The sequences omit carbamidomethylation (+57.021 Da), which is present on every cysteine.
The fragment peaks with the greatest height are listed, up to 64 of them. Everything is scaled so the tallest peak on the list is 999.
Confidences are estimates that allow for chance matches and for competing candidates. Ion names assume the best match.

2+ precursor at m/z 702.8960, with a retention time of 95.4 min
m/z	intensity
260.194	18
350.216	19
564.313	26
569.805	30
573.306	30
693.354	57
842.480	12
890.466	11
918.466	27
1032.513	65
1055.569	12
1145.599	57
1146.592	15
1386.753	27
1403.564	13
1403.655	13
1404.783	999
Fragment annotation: none made
Potential peptides: no reliable match

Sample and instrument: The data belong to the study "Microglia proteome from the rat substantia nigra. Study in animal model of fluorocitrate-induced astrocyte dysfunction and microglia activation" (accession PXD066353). The biological source of the sample is Rattus norvegicus. Experimental condition: material: microglia sorted from substantia nigra; extract: tryptic peptides (SP3). Enzyme: trypsin. Note that the instrument was timsTOF Pro 2.